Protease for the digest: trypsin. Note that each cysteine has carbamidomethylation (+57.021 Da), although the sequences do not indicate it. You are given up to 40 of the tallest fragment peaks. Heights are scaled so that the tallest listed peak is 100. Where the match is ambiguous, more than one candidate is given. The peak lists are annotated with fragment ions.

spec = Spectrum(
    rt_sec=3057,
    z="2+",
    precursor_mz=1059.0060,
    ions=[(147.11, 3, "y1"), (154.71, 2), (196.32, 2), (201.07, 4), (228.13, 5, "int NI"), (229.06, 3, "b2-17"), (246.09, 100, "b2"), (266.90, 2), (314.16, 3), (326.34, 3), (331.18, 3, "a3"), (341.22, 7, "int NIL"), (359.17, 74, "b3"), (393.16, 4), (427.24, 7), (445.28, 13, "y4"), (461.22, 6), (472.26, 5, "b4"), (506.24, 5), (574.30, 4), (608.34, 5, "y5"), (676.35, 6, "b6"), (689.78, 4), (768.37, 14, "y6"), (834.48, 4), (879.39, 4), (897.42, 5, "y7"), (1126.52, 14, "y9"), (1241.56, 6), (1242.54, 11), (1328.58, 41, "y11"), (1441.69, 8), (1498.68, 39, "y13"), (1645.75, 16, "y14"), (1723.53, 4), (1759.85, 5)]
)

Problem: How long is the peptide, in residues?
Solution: Residue count: 18.

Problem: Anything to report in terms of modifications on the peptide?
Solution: The answer is no.

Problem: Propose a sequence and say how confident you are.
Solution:
1. MNILFGISDTQECYNAIK, probability 0.99